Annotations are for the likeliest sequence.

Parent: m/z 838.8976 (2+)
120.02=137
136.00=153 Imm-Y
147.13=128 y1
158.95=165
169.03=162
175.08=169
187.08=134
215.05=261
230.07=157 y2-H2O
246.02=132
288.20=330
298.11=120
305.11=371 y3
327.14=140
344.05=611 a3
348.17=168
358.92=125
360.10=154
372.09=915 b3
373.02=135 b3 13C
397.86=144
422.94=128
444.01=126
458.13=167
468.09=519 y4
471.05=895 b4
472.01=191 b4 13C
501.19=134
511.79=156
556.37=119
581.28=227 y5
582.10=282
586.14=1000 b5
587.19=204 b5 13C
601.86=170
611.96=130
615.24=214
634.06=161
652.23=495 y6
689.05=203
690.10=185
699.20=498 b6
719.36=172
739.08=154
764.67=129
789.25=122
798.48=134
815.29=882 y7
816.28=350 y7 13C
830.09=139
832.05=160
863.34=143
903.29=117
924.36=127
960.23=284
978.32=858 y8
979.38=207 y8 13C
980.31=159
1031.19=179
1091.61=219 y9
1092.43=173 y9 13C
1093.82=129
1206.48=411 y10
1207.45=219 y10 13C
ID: C[Pyro-carbamidomethyl]DIVDLYYALYGTK (medium)

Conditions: Species in the dataset: Drosophila melanogaster and Homo sapiens. Protein digestion was performed with trypsin. The instrument in this experiment was Orbitrap Fusion. Fragments were measured at unit resolution, so match them within 0.5 m/z.